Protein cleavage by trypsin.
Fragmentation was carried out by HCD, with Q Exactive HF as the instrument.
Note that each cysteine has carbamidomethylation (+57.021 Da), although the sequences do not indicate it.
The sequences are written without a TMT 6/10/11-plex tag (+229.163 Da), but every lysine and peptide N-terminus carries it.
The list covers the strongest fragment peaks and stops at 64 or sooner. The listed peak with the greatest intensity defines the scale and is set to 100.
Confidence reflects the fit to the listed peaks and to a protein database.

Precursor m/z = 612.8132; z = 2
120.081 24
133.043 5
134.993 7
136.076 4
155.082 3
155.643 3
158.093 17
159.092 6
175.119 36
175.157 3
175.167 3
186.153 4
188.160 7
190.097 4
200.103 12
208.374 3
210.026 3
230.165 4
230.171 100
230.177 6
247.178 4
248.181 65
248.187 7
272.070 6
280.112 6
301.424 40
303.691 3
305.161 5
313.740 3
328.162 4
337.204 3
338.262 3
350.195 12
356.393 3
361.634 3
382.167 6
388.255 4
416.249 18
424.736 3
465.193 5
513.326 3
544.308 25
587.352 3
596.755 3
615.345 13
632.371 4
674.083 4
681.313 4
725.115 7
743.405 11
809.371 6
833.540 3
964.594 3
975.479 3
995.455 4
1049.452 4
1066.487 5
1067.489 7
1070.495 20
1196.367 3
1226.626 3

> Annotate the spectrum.
immonium F 120.081, immonium C(cam) 133.043, y1-NH3+ 158.093, immonium W 159.092, y1+ 175.119, whole tag 230.171, y2-NH3+ 305.161, int(QAQ) 328.162, a1+ 388.255, b1+ 416.249, y3-NH3+ 465.193, b2+ 544.308, a3+ 587.352, b3+ 615.345, y5+ 681.313, b4+ 743.405, y6+ 809.371

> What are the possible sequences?
WQAQCFR, 95%

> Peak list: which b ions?
b1, b2, b3 and b4.

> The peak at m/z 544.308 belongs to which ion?
m/z 544.308 is b2+: the first 2 residues (WQ), charge 1+.

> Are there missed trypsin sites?
None were missed.